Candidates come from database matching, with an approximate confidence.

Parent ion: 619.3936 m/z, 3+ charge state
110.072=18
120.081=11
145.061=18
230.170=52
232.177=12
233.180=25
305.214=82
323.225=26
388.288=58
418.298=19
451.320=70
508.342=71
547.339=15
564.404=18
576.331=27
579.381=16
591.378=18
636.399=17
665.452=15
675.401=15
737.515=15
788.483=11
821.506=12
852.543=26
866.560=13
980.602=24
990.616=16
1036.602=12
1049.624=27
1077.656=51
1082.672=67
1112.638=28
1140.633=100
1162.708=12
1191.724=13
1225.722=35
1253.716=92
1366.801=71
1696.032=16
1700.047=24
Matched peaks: cleaved tag at 305.214 | y1+ at 451.320 | y2+ at 564.404 | y3+ at 665.452 | b1+ at 737.515 | b2+ at 866.560 | y6+ at 990.616 | b5+ at 1191.724
Best hit: (tmtpro)-K(tmtpro)EPLDTLK(tmtpro), fairly confident
Modified residues: a TMTpro tag on the N-terminus, a TMTpro tag on K1 and a TMTpro tag on K8
Backbone bonds with an ion: 5 of 7
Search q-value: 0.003
Species: Python bivittatus
Observed mass: 1855.159 Da
Order not fixed by the main ion series: P3-D5

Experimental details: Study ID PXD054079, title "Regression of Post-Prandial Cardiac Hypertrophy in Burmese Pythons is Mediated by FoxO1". Species of origin: Python bivittatus. Digestion protease: trypsin. Data acquired on Q Exactive HF-X. Charge deconvolution was applied to those fragments whose charge was readable.